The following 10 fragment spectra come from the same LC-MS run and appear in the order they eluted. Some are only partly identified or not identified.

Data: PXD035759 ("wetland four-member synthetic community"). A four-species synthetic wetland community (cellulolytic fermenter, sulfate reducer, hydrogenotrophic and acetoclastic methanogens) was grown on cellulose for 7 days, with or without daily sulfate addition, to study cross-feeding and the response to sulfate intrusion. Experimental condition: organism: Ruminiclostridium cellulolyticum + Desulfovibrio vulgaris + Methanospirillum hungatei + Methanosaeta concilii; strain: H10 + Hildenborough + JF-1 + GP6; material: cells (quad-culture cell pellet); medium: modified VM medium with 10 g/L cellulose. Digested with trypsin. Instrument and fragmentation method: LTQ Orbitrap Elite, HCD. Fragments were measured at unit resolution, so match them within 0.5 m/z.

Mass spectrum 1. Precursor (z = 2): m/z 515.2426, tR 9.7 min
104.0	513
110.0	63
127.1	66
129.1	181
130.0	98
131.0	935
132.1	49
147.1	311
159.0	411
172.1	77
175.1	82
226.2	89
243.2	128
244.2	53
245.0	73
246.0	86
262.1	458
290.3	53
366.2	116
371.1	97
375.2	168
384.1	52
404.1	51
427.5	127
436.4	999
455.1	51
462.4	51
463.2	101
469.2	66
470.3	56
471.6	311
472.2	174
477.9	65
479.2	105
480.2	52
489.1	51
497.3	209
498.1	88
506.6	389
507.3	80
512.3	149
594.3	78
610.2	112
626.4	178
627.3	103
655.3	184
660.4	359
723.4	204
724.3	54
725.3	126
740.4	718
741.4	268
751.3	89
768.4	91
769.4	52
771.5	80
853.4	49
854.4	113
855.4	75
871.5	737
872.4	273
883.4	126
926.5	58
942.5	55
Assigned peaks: 436.4 is y7²⁺; 131.0 is a2; 871.5 is y7; 740.4 is y6; 104.0 is M immonium; 262.1 is y2 or a3; 159.0 is b2; 506.6 is precursor-H2O²⁺; 471.6 is y8²⁺; 147.1 is y1; 872.4 is y7 13C; 741.4 is y6 13C; 723.4 is y6-NH3; 655.3 is b6; 129.1 is y1-H2O; 626.4 is y5; 375.2 is y3; 512.3 is y4; 883.4 is b8; 854.4 is y7-NH3; 768.4 is b7; 751.3 is b7-NH3; 245.0 is y2-NH3; 110.0 is H immonium; 942.5 is y8; 724.3 is y6-NH3 13C; 769.4 is b7 13C; 404.1 is b4; 853.4 is y7-H2O
Suggested sequence: SAMNNHIDK (almost certain)
Formula: C41H68N14O15S
Error: -0.3 ppm
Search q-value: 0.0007

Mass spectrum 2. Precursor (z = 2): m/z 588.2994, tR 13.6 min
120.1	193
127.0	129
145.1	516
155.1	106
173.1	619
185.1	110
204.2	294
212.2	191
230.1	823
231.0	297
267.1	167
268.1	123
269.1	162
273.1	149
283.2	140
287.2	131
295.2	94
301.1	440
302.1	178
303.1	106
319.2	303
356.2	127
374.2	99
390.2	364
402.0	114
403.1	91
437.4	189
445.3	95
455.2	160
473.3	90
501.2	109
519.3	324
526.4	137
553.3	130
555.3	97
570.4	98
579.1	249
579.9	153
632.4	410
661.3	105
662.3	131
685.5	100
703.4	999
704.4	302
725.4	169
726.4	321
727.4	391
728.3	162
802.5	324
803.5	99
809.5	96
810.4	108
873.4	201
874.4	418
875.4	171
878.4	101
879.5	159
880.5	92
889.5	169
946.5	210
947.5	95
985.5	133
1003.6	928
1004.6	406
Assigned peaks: 703.4 is y7; 1003.6 is y11; 230.1 is b3; 173.1 is b2; 145.1 is a2; 301.1 is y3-H2O; 632.4 is y6; 1004.6 is y11 13C; 390.2 is y4; 802.5 is y8; 519.3 is y5; 319.2 is y3; 704.4 is y7 13C; 204.2 is y2; 946.5 is y10; 212.2 is b3-H2O; 889.5 is y9; 269.1 is b4-H2O; 455.2 is b6-H2O; 985.5 is y11-H2O; 287.2 is b4; 356.2 is b5-H2O; 155.1 is b2-H2O; 803.5 is y8 13C; 374.2 is b5; 947.5 is y10 13C; 445.3 is y9²⁺ or a6; 473.3 is b6
Suggested sequence: ATGGSVALQ[+0.9840]ADGK (almost certain)
Formula: C48H82N14O20
Error: +1.1 ppm
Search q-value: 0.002

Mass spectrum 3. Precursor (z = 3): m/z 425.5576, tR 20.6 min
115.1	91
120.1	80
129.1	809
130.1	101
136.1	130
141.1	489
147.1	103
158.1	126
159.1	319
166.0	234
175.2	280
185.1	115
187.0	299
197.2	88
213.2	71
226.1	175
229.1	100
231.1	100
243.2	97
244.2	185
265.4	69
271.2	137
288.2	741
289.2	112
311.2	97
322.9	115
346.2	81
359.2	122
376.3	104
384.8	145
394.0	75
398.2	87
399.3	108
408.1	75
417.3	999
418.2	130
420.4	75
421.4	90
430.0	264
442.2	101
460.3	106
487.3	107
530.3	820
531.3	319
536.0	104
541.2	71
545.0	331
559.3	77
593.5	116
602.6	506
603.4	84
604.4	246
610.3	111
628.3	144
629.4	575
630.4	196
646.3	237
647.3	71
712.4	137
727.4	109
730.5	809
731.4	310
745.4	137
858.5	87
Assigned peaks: 417.3 is y3; 530.3 is y4; 730.5 is y6; 288.2 is y2; 629.4 is y5; 602.6 is y10²⁺; 545.0 is y9²⁺; 531.3 is y4 13C; 159.1 is a2; 731.4 is y6 13C; 187.0 is b2; 175.2 is y1; 430.0 is y7²⁺ or b8²⁺; 646.3 is b6; 630.4 is y5 13C; 628.3 is b6-H2O; 271.2 is y2-NH3; 745.4 is b7; 418.2 is y3 13C; 727.4 is b7-H2O; 399.3 is y3-H2O; 487.3 is y8²⁺; 858.5 is y7 or b8; 647.3 is b6 13C
Suggested sequence: ADDDKTVIELR (almost certain)
Formula: C53H91N15O21
Error: -0.3 ppm
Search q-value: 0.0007

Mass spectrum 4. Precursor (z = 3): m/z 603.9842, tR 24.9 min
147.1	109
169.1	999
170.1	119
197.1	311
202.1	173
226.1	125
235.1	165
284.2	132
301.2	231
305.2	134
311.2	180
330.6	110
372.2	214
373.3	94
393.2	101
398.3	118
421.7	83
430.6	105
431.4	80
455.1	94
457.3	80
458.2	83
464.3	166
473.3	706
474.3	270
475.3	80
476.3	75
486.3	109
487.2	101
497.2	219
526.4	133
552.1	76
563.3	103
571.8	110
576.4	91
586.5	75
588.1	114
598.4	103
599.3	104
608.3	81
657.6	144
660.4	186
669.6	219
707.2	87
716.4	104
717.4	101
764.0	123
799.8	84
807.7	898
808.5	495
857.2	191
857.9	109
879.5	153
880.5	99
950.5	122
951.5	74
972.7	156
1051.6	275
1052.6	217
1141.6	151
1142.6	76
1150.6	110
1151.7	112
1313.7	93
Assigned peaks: 169.1 is a2; 807.7 is y15²⁺; 473.3 is y5; 197.1 is b2; 1051.6 is y10; 474.3 is y5 13C; 669.6 is b12²⁺; 497.2 is b5; 1052.6 is y10 13C; 857.2 is y16²⁺; 660.4 is b6; 879.5 is y8; 657.6 is y12²⁺; 305.2 is y3; 526.4 is y10²⁺; 284.2 is b3; 764.0 is y14²⁺; 950.5 is y9; 398.3 is b4; 571.8 is y16³⁺; 1150.6 is y11; 147.1 is y1; 716.4 is y7; 880.5 is y8 13C; 1313.7 is y12; 421.7 is b8-H2O²⁺; 457.3 is b9-H2O²⁺; 951.5 is y9 13C
Suggested sequence: PVSNVYVTAYKDPATGK (almost certain)
Formula: C82H128N20O26
Error: -0.1 ppm
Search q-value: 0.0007

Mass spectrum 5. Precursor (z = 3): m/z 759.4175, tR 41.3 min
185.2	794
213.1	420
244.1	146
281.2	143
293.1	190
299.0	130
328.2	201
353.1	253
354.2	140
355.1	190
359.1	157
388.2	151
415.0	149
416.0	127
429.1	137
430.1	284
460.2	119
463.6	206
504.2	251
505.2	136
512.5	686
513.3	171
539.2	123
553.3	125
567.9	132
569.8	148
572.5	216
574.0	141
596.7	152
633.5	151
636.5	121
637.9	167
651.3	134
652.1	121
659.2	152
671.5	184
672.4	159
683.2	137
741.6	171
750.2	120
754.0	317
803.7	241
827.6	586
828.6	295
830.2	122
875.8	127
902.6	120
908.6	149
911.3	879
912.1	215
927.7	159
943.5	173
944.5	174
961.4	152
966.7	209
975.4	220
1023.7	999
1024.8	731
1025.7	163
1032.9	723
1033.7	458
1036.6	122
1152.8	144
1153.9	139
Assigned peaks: 1023.7 is y10; 911.3 is y17²⁺; 185.2 is a2; 1024.8 is y10 13C; 1032.9 is y19²⁺; 512.5 is y10²⁺; 827.6 is y8; 213.1 is b2; 754.0 is b14²⁺; 828.6 is y8 13C; 572.5 is y5; 328.2 is b3; 671.5 is y6; 944.5 is b9-NH3; 943.5 is b9-H2O; 961.4 is b9; 388.2 is y3; 1152.8 is y11
Suggested sequence: LVDQN[+0.9840]TSTTYEPVGVVAIIKK (about even); LVDQ[+0.9840]NTSTTYEPVGVVAIIKK (less likely)
The doubt is over which residue is modified.

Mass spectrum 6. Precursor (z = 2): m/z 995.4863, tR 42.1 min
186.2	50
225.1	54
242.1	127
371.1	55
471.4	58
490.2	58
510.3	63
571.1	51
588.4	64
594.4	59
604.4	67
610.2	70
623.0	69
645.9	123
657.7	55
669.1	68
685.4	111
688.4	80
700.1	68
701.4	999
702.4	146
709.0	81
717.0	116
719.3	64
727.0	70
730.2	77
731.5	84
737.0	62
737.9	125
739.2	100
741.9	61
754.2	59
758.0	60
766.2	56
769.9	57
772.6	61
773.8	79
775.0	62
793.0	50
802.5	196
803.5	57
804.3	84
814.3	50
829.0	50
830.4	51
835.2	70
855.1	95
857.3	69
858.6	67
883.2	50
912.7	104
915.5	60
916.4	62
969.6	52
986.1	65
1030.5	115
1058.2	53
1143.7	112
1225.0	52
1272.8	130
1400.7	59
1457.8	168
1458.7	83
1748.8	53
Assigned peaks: 701.4 is y5; 802.5 is y6; 1457.8 is y12; 702.4 is y5 13C; 1272.8 is y10; 242.1 is b2; 1030.5 is y8; 1143.7 is y9; 1458.7 is y12 13C; 604.4 is y4; 915.5 is y7; 1400.7 is y11; 490.2 is y3-NH3; 803.5 is y6 13C; 225.1 is b2-NH3; 1748.8 is y14; 830.4 is b7-NH3
Suggested sequence: IQYQGQEIDLTPPW[+31.9898]NR (highly likely)
Formula: C88H132N24O29
Error: -0.6 ppm
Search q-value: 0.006

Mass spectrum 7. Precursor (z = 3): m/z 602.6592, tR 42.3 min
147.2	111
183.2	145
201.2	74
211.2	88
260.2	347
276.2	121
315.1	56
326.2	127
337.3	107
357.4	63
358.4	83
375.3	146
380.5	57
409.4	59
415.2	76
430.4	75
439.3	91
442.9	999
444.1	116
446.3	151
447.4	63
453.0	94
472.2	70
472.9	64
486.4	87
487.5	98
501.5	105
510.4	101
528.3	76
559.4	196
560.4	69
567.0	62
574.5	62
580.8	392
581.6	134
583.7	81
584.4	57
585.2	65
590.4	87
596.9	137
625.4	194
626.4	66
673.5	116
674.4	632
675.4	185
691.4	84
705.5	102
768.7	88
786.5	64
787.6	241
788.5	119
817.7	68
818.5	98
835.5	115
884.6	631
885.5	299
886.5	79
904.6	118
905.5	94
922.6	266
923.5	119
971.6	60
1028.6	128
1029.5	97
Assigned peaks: 442.9 is y8²⁺; 674.4 is y6; 884.6 is y8; 260.2 is y2; 885.5 is y8 13C; 922.6 is b9; 787.6 is y7; 559.4 is y5; 675.4 is y6 13C; 446.3 is y4; 375.3 is b3 or y3; 596.9 is precursor-H2O³⁺; 1028.6 is y10; 276.2 is b2; 788.5 is y7 13C; 923.5 is b9 13C; 904.6 is b9-H2O; 673.5 is b6-H2O; 835.5 is b8; 147.2 is y1; 501.5 is b10-H2O²⁺; 510.4 is b10²⁺; 818.5 is b8-NH3; 1029.5 is y10 13C; 453.0 is b9-H2O²⁺; 590.4 is b5; 486.4 is y9²⁺; 691.4 is b6; 560.4 is y5 13C; 447.4 is y4 13C; 567.0 is b11²⁺; 971.6 is y9; 409.4 is b8-H2O²⁺
Suggested sequence: FKVTNTSGSPIN[+0.9840]LADLK (highly likely)
Formula: C80H132N20O27
Error: -0.7 ppm
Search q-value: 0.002

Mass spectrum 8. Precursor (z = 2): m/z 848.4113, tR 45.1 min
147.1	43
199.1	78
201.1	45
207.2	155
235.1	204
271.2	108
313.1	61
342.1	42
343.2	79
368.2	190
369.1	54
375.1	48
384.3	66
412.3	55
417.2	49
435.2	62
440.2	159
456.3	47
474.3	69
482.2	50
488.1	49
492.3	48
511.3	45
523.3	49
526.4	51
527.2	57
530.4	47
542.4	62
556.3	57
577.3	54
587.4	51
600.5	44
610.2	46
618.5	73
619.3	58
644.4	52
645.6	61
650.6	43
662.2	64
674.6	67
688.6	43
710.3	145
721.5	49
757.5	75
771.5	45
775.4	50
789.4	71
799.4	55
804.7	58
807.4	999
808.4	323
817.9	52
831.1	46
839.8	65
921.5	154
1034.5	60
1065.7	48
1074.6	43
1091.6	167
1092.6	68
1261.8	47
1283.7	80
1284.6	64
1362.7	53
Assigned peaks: 807.4 is y7; 808.4 is y7 13C; 235.1 is b2; 368.2 is y3; 1091.6 is y10; 207.2 is a2; 921.5 is y8; 710.3 is y6; 271.2 is y2; 757.5 is b8-H2O; 789.4 is y7-H2O; 474.3 is b5-H2O; 1092.6 is y10 13C; 435.2 is b4; 1034.5 is y9; 369.1 is y3 13C; 577.3 is a6; 1362.7 is y13; 644.4 is b7-H2O; 587.4 is b6-H2O; 775.4 is b8; 482.2 is y4; 417.2 is b4-H2O; 1065.7 is b11-H2O; 492.3 is b5; 1074.6 is y10-NH3
Suggested sequence: SFVTGLGLNPPMNPHD (almost certain)
Formula: C75H114N20O23S
Error: -0.4 ppm
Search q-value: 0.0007

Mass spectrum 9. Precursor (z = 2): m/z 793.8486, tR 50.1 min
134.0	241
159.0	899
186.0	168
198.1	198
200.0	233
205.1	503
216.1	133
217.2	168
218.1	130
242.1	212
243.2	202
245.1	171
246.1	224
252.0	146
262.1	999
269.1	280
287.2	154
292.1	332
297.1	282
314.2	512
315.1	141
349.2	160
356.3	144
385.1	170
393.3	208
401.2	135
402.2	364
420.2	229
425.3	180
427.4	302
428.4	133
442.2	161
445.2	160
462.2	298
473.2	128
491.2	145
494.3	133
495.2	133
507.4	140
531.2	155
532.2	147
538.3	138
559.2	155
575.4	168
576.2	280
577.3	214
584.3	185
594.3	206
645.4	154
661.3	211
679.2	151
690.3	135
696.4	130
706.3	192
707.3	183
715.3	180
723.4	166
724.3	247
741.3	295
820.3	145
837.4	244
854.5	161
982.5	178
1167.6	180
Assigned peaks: 262.1 is b2; 205.1 is y2; 402.2 is y4-H2O; 292.1 is y3; 741.3 is b6; 576.2 is b5-H2O; 724.3 is b6-NH3; 837.4 is b7-NH3; 134.0 is y1; 420.2 is y4; 393.3 is b3; 594.3 is b5; 1167.6 is b10; 715.3 is y7-H2O; 982.5 is b8; 245.1 is b2-NH3; 854.5 is b7; 491.2 is y5; 507.4 is b4; 473.2 is y5-H2O
Suggested sequence: FNMNSFLQNAQSAD (almost certain)
Formula: C67H99N19O24S
Error: -0.3 ppm
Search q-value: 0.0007

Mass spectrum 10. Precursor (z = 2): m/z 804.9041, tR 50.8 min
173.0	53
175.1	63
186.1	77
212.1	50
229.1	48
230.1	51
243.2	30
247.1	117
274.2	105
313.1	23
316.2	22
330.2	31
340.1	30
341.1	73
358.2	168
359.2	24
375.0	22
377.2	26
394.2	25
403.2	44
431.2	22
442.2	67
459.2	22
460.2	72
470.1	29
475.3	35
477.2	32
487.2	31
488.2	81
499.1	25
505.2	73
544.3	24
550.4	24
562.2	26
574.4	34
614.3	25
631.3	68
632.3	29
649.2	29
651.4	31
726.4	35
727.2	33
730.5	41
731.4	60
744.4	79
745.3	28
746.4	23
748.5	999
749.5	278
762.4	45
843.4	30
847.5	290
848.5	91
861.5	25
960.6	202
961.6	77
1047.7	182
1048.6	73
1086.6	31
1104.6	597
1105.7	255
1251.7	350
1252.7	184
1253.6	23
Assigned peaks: 748.5 is y6; 1104.6 is y10; 1251.7 is y11; 847.5 is y7; 749.5 is y6 13C; 1105.7 is y10 13C; 960.6 is y8; 1252.7 is y11 13C; 1047.7 is y9; 358.2 is b4; 274.2 is y2; 848.5 is y7 13C; 488.2 is b5-NH3; 744.4 is b8-H2O; 961.6 is y8 13C; 1048.6 is y9 13C; 505.2 is b5; 341.1 is b4-NH3; 631.3 is b7-H2O; 175.1 is y1; 731.4 is y6-NH3; 173.0 is b2; 230.1 is b3; 212.1 is b3-H2O; 762.4 is b8; 403.2 is y3; 730.5 is y6-H2O; 477.2 is a5; 651.4 is y5; 487.2 is b5-H2O; 330.2 is a4; 1086.6 is y10-H2O; 340.1 is b4-H2O; 843.4 is b9-H2O; 649.2 is b7; 562.2 is b6; 861.5 is b9; 550.4 is y4; 359.2 is b4 13C; 544.3 is b6-H2O
Suggested sequence: N[+0.9840]GGQFGSLVPTFEVR (almost certain)
Formula: C72H109N19O23
Error: -0.4 ppm
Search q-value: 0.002